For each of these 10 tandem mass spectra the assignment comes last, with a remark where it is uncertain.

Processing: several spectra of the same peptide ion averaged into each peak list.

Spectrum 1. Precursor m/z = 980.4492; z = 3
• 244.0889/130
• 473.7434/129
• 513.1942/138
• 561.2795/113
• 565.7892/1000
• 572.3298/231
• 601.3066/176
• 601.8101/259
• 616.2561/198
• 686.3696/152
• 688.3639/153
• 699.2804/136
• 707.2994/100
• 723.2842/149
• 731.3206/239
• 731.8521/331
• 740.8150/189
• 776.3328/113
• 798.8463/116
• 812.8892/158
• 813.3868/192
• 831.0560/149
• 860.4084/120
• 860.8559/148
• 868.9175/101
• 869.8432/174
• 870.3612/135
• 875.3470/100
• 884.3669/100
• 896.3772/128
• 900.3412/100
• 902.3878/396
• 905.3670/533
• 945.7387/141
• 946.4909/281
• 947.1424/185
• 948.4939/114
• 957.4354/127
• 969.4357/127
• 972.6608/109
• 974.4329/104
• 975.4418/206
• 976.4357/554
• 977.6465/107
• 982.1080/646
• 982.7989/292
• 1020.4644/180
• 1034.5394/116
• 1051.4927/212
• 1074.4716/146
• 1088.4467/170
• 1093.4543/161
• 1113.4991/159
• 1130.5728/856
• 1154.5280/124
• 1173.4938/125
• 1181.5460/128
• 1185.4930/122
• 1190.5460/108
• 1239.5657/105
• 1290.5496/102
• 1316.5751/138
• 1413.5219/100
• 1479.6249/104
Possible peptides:
* DDIGNTTGQWDLYGSDAPSPYNPLQSK (confidence 90%)
Calculated monoisotopic mass: 2938.3257 Da
Backbone bonds with an ion: 11 of 26
Peak labels: y8^2+ (473.7434), y10^2+ (565.7892), y5 (572.3298), y11^2+ (601.3066), y11^2+ iso1 (601.8101), b6 (616.2561), y6 (686.3696), b7-18 (699.2804), y16-17^2+ (860.4084), y16^2+ (868.9175), b9-18 (884.3669), b9 (902.3878), y8 (946.4909), prec-18^3+ (974.4329), y19-18^2+ (1074.4716), b10 (1088.4467), y10 (1130.5728), b11-18 (1185.4930), b12 (1316.5751), b13 (1479.6249)

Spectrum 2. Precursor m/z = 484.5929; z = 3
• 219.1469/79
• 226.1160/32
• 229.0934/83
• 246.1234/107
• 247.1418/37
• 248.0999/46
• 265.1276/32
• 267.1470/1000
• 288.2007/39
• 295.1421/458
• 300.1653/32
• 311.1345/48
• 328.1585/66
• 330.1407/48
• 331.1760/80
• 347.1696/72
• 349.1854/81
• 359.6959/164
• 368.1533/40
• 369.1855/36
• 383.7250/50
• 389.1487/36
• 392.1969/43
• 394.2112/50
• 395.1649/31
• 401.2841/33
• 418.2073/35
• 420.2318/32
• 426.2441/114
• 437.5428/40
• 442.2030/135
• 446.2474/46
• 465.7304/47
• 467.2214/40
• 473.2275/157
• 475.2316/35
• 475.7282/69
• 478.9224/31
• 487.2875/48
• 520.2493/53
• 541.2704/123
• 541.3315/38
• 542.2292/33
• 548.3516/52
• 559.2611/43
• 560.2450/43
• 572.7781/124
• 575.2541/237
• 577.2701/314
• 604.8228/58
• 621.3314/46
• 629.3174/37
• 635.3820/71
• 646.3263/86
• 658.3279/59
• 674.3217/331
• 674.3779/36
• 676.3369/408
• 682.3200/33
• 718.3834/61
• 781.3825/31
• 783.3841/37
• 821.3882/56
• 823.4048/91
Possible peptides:
* DKSGKDWSFILR (confidence 90%)
Calculated monoisotopic mass: 1450.7569 Da
Backbone bonds with an ion: 6 of 11
Peak labels: b2-18 (226.1160), y2 (288.2007), y3 (401.2841), y11^3+ (446.2474), y4 (548.3516), y10^2+ (604.8228), y5 (635.3820)

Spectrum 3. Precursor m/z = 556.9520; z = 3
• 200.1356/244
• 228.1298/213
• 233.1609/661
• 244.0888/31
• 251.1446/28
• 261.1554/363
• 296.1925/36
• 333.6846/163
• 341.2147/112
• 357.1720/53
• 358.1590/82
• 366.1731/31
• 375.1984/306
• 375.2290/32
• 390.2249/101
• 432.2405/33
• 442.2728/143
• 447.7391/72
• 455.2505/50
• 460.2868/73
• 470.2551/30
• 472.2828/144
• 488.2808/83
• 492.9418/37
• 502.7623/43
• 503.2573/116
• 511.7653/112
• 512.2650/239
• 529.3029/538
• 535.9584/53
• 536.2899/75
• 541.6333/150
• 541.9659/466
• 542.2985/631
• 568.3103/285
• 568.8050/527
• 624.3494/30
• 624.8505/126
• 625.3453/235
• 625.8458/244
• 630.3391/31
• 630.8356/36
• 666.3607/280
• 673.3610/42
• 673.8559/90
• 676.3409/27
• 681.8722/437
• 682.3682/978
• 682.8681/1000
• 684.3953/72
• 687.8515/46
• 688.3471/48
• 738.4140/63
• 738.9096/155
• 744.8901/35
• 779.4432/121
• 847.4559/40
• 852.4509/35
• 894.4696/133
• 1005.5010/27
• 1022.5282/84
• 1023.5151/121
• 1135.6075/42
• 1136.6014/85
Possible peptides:
* C[+57.0215]SVFSGLAYEIGPIR (confidence 60%)
Peak labels: y4 (442.2728), y10-17^2+ (536.2899), y6 (684.3953), y7 (847.4559)

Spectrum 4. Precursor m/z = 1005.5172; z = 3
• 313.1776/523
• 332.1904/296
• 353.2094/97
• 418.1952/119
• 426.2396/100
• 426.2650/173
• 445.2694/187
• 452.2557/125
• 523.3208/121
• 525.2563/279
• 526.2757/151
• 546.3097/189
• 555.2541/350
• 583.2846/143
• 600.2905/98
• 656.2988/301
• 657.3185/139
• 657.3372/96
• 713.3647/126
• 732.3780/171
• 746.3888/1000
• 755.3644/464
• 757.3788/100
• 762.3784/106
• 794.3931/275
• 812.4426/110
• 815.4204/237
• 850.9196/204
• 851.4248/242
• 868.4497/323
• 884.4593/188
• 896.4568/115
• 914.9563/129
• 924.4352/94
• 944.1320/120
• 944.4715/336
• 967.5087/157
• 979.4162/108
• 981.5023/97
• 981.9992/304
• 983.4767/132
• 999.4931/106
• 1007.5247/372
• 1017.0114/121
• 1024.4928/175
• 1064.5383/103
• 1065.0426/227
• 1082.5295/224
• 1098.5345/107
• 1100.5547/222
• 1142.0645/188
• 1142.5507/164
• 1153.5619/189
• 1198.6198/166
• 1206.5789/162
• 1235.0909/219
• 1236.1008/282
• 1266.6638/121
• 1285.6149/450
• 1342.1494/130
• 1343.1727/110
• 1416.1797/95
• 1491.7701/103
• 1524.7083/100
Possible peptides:
* ALFLTGESYAGHYIPQIADVLVTHNER (confidence 99%)
Calculated monoisotopic mass: 3013.5298 Da
Backbone bonds with an ion: 20 of 26
Peak labels: internal QIA (313.1776), b3 (332.1904), y3 (418.1952), b4 (445.2694), internal PQIAD (525.2563), b5 (546.3097), y4 (555.2541), y5 (656.2988), b7 (732.3780), y13^2+ (746.3888), y6 (755.3644), b14^2+ (762.3784), y7-17 (851.4248), y7 (868.4497), y15^2+ (884.4593), y25^3+ (944.1320), y16-17^2+ (944.4715), y8 (967.5087), y17^2+ (981.5023), prec-18^3+ (999.4931), y18^2+ (1017.0114), b19^2+ (1024.4928), y9-18 (1064.5383), y9 (1082.5295), y19^2+ (1098.5345), y20^2+ (1142.0645), y20^2+ iso1 (1142.5507), y10 (1153.5619), y21^2+ (1206.5789), y22^2+ (1235.0909), y11 (1266.6638), y23^2+ (1285.6149), y24^2+ (1342.1494), y13 (1491.7701)

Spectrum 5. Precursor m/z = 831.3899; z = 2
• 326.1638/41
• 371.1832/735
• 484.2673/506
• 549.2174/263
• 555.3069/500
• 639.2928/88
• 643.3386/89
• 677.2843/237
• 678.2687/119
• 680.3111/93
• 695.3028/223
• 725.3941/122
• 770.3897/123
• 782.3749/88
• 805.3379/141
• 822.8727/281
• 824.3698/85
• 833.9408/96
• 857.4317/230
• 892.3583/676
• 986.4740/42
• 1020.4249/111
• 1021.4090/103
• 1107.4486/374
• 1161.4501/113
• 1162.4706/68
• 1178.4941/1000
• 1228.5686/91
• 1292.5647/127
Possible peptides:
* AADLIASQSQQDGDSR (confidence 99%)
Calculated monoisotopic mass: 1660.7653 Da
Backbone bonds with an ion: 9 of 15
Peak labels: b4 (371.1832), b5 (484.2673), y5 (549.2174), b6 (555.3069), y6 (677.2843), b8 (770.3897), y7 (805.3379), prec-17^2+ (822.8727), b9 (857.4317), y8 (892.3583), y9 (1020.4249), y10 (1107.4486), y11-17 (1161.4501), y11-17 iso1 (1162.4706), y11 (1178.4941), b12 (1228.5686)

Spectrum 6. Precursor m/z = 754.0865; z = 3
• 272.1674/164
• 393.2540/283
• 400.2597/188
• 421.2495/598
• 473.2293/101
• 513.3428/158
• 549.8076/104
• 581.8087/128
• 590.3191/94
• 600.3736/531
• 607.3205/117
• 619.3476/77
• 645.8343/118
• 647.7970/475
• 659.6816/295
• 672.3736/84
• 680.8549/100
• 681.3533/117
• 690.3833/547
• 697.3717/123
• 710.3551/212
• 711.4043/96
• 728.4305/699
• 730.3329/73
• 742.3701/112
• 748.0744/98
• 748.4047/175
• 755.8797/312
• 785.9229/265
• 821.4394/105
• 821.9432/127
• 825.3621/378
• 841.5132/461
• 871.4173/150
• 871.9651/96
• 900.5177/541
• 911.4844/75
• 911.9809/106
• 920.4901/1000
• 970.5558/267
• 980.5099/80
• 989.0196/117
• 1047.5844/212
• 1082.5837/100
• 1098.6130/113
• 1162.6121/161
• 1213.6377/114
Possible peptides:
* AVLHPTAPLFDQELQSLKPR (confidence 99%)
Calculated monoisotopic mass: 2259.2376 Da
Backbone bonds with an ion: 16 of 19
Peak labels: y2 (272.1674), a4 (393.2540), y3 (400.2597), b4 (421.2495), internal PLFD (473.2293), y4 (513.3428), y9^2+ (549.8076), b11^2+ (581.8087), y5 (600.3736), y10^2+ (607.3205), b6 (619.3476), b12^2+ (645.8343), y17^3+ (659.6816), b7-18 (672.3736), y11^2+ (680.8549), y11^2+ iso1 (681.3533), b7 (690.3833), y18^3+ (697.3717), b13^2+ (710.3551), y6-17 (711.4043), y6 (728.4305), internal PLFDQE (730.3329), prec-18^3+ (748.0744), prec-17^3+ (748.4047), y13^2+ (785.9229), y14^2+ (821.4394), y14^2+ iso1 (821.9432), y7 (841.5132), y15^2+ (871.9651), b9 (900.5177), y16-18^2+ (911.4844), y16-17^2+ (911.9809), y16^2+ (920.4901), y8 (970.5558), y17-17^2+ (980.5099), y17^2+ (989.0196), b10 (1047.5844), y9 (1098.6130), b11 (1162.6121), y10 (1213.6377)

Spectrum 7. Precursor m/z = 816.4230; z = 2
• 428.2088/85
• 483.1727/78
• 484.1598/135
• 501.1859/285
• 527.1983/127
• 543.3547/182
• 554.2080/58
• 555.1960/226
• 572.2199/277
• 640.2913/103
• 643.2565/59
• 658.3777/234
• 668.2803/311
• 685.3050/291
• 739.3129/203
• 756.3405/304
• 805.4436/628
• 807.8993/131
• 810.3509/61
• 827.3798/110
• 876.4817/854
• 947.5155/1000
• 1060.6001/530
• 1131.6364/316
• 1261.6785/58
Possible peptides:
* DAANEALAAFDALLAR (confidence 90%)
Calculated monoisotopic mass: 1630.8315 Da
Backbone bonds with an ion: 7 of 15
Peak labels: internal NEAL (428.2088), b5-18 (483.1727), b5-17 (484.1598), b5 (501.1859), y5 (543.3547), b6-18 (554.2080), b6-17 (555.1960), b6 (572.2199), y6 (658.3777), b7-17 (668.2803), b7 (685.3050), b8-17 (739.3129), b8 (756.3405), y7 (805.4436), prec-17^2+ (807.8993), b9-17 (810.3509), b9 (827.3798), y8 (876.4817), y9 (947.5155), y10 (1060.6001), y11 (1131.6364)

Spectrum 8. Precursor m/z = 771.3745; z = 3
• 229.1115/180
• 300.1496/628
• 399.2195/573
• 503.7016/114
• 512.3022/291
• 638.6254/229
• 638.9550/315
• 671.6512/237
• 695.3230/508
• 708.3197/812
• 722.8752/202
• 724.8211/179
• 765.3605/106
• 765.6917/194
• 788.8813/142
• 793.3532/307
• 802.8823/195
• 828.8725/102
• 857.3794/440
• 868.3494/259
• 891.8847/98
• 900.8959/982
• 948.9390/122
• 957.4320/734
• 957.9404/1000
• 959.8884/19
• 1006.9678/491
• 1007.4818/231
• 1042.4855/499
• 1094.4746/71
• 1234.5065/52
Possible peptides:
* DLAVLSGAHTLGTAHC[+57.0215]PSYADR (confidence 99%)
Calculated monoisotopic mass: 2311.1015 Da
Backbone bonds with an ion: 11 of 21
Peak labels: b2 (229.1115), b3 (300.1496), b4 (399.2195), b5 (512.3022), y19^3+ (671.6512), y20^3+ (695.3230), y6 (708.3197), b15^2+ (722.8752), y13^2+ (724.8211), prec-18^3+ (765.3605), prec-17^3+ (765.6917), y14^2+ (793.3532), b16^2+ (802.8823), y15^2+ (828.8725), y16^2+ (857.3794), y7 (868.3494), y17-18^2+ (891.8847), y17^2+ (900.8959), y18^2+ (957.4320), y18^2+ iso1 (957.9404), y19^2+ (1006.9678), y19^2+ iso1 (1007.4818), y20^2+ (1042.4855), y11 (1234.5065)

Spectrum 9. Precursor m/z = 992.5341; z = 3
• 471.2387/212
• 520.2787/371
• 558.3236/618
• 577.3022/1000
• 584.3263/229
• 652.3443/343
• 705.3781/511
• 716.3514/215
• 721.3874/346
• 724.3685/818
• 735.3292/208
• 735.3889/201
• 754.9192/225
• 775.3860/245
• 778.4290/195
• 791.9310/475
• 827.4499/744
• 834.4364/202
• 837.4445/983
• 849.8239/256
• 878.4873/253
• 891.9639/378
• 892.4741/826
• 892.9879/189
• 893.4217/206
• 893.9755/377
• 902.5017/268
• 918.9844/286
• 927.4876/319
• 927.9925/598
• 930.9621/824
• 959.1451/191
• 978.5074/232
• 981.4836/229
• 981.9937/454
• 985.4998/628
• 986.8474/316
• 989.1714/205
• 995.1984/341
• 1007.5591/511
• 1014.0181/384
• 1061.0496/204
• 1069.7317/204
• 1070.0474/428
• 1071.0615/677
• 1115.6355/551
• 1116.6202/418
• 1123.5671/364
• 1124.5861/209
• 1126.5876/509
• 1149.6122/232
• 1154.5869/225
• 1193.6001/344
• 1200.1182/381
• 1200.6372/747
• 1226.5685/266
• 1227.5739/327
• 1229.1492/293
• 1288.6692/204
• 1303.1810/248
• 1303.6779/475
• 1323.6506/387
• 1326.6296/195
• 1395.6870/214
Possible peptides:
* APPKPDVPVITPQELAEADGILFGFPTR (confidence 90%)
Calculated monoisotopic mass: 2974.5804 Da
Backbone bonds with an ion: 13 of 27
Peak labels: y4 (520.2787), b11^2+ (558.3236), y5 (577.3022), b7 (705.3781), y6 (724.3685), b14^2+ (735.3889), b15^2+ (791.9310), b16^2+ (827.4499), y7 (837.4445), b17^2+ (891.9639), b18-17^2+ (918.9844), b18^2+ (927.4876), b18^2+ iso1 (927.9925), y17^2+ (930.9621), y18^2+ (981.4836), y18^2+ iso1 (981.9937), prec-17^3+ (986.8474), y9 (1007.5591), b21-18^2+ (1061.0496), b21^2+ (1070.0474), b11 (1115.6355), b11 iso1 (1116.6202), b22^2+ (1126.5876), y11 (1193.6001), b23^2+ (1200.1182), b23^2+ iso1 (1200.6372)

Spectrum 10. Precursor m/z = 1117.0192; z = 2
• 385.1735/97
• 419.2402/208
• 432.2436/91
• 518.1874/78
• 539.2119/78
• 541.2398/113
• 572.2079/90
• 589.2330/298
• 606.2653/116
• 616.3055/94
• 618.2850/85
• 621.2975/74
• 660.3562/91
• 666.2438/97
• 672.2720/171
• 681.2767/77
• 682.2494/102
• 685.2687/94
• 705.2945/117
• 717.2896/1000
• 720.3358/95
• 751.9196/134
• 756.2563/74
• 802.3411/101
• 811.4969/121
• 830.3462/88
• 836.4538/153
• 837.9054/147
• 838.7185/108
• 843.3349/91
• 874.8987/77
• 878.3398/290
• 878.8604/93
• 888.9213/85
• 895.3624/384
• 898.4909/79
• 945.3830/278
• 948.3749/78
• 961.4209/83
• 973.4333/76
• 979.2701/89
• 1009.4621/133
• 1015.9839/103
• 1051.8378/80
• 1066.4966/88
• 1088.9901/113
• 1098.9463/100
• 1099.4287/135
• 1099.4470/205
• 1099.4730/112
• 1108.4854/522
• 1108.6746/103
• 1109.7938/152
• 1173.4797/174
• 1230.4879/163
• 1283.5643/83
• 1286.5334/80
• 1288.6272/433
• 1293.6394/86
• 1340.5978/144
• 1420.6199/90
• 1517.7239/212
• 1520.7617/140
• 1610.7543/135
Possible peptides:
* AGSGGMQQPMPMGSQQQIFPR (confidence 90%)
Calculated monoisotopic mass: 2232.0238 Da
Backbone bonds with an ion: 7 of 20
Peak labels: internal QQQ (385.1735), y3 (419.2402), b7-17 (572.2079), b7 (589.2330), b8 (717.2896), b10 (945.3830), y18^2+ (1009.4621), prec-17^2+ (1108.4854), b12 (1173.4797), b13 (1230.4879), y11 (1288.6272)

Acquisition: The sample under study is from Zea mays. Fragmented using CID.